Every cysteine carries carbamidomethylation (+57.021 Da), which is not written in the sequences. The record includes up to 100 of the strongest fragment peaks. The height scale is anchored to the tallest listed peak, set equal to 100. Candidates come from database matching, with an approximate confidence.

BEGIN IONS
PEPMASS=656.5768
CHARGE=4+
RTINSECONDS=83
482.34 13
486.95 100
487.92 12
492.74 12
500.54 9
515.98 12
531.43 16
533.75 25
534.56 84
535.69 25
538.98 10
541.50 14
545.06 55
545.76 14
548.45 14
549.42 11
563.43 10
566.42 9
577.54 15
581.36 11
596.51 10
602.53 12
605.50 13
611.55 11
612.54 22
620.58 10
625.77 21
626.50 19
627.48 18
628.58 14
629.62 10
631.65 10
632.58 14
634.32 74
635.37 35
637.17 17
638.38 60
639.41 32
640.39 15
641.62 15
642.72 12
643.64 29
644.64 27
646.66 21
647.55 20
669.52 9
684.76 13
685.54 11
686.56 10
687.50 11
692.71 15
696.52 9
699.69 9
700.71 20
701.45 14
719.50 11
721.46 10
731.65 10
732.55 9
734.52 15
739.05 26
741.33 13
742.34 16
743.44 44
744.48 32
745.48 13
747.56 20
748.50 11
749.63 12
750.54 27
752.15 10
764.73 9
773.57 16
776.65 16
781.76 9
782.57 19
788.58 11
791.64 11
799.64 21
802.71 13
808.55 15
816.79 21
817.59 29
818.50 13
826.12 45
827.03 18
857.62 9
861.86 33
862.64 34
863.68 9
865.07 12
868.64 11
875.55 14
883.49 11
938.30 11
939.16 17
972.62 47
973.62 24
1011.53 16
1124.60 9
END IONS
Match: FLCAIPAAHN(+0.98)YAM(+15.99)SSPGALGVFLAK, less likely or FLCAIPAAH(+15.99)N(+0.98)YAMSSPGALGVFLAK, less likely or FLCAIPAAHNYAM(+15.99)SSPGALGVFLAK selected as M+1, less likely or FLCAIP(+15.99)AAHN(+0.98)YAMSSPGALGVFLAK, less likely
Measured neutral mass: 2622.278 Da
Peak assignments under the best match: 634.32 is y6; 747.56 is y7; 875.55 is y9; 972.62 is y10; 486.95 is y10++; 939.16 is b18++; 826.12 is y24+++ or b15++; 635.37 is y6 isotope; 748.50 is y7 isotope; 973.62 is y10 isotope

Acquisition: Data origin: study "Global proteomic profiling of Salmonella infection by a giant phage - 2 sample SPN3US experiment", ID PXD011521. The proteins had been digested by trypsin. Spectra were acquired on LTQ Orbitrap Velos. MS2 resolution: low (0.5 m/z tolerance).